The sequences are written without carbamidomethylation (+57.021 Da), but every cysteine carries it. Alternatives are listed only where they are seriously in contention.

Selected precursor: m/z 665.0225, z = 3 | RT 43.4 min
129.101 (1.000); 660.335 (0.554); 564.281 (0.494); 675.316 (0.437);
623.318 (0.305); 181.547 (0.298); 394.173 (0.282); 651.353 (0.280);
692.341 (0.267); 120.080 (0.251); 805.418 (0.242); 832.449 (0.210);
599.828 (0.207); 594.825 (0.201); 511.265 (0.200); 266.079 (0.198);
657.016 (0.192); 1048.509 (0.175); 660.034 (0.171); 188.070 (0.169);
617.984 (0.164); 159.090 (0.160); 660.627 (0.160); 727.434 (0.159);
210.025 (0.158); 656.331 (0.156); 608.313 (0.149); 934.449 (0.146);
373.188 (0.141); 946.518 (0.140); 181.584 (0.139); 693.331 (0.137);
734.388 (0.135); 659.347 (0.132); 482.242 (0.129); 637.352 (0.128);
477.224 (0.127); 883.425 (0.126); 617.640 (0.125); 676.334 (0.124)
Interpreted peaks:
266.079,y2 +SC
394.173,y3 +K
564.281,y5 +GL
692.341,y6 +Q
805.418,y7 +L
934.449,y8 +E
1048.509,y9 +N
832.449,b8
594.825,b11 2+ +LNE
651.353,b12 2+ +L
675.316,y6-NH3
659.347,parent-NH3 3+
120.080,immonium F
First choice: VKKGGSFQLNELQGLKSC
Probability: 90%
Modified residues: only the fixed ones
Molecular formula: C86H145N25O27S
Theoretical neutral mass: 1992.0462 Da
Mass error: -0.3 ppm
Matched intensity: 37%
Bonds covered: 8 of 17
Protein: Lactotransferrin (LTF, P02788)
Residues: 117-134
Neutral mass: 1992.046 Da

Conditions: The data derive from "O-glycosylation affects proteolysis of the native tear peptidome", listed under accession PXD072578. The sample analysed here came from Homo sapiens. Sample details: material: tear fluid; extract: endogenous peptides (10 kDa filtrate). No protease step here; the peptides were measured undigested. Instrument: Orbitrap Eclipse, HCD.